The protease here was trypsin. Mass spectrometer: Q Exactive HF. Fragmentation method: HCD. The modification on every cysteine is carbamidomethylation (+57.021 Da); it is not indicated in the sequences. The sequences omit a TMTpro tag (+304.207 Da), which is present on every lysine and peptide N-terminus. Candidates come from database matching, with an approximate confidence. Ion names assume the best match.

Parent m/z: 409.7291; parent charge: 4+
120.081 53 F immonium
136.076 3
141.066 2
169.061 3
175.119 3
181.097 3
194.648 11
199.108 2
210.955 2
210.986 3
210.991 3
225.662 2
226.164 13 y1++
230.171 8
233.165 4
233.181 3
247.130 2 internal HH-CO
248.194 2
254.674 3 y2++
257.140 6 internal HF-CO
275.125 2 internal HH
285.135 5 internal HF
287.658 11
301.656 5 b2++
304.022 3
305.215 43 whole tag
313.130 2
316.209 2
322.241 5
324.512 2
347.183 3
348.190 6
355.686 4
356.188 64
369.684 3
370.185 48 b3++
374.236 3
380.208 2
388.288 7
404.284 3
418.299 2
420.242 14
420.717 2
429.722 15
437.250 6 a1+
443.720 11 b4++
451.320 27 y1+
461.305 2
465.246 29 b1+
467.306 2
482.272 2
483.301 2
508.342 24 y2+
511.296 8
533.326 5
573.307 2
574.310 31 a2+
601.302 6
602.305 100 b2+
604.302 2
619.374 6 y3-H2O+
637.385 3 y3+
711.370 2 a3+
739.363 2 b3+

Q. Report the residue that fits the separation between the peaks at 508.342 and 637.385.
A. The spacing of 129.043 matches glutamate (E), whose residue mass is 129.043.

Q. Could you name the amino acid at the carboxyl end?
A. Lysine, K.

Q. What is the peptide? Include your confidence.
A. CHHFLEGK [very strong]

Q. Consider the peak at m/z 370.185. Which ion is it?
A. The annotation at m/z 370.185 is b3++, which stands for the first 3 residues (CHH), charge 2+.

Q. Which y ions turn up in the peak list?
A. y1, y2 and y3.

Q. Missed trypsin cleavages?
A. Missed cleavages: none.